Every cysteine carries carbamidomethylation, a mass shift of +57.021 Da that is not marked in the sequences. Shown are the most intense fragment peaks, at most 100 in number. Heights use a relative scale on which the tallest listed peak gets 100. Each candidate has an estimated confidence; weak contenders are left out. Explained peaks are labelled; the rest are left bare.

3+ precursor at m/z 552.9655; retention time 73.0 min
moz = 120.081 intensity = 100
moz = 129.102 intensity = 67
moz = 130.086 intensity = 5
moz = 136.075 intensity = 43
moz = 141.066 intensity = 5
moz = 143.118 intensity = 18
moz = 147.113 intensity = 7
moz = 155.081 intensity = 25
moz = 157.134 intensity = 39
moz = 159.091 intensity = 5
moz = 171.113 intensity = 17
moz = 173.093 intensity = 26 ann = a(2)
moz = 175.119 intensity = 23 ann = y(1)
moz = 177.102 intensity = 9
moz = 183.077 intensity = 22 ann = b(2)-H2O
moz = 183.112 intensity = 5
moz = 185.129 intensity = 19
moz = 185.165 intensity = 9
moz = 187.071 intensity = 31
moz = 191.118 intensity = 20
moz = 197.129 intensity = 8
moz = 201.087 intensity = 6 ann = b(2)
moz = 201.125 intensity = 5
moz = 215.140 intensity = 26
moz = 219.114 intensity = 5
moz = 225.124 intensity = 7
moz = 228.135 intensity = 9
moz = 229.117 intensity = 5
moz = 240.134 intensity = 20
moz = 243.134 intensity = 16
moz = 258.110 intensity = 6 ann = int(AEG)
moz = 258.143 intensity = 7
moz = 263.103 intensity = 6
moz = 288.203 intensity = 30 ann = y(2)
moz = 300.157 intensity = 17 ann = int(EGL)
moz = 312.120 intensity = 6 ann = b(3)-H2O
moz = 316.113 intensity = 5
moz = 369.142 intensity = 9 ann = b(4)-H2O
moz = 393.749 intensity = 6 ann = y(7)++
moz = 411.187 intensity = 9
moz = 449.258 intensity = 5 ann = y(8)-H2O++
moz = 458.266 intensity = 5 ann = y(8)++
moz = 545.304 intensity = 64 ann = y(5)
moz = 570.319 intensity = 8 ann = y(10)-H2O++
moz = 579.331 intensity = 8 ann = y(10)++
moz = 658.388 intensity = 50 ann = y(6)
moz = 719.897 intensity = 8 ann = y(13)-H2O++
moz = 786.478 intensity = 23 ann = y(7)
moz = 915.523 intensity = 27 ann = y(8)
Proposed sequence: EAEGLEIEKIGAELR (0.99)
Modified residues: none
Formula: C71H121N19O26
Theoretical neutral mass: 1655.8730 Da
Mass error: +1.0 ppm
Intensity explained: 39%
Bonds covered: 8 of 14
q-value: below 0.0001
Protein match: Ketol-acid reductoisomerase (NADP(+)) (ilvC, Q8DW43)
Taxon: Streptococcus mutans

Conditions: Organism of origin: Streptococcus mutans serotype C. Digestion enzyme: trypsin. Instrument used: Q Exactive HF.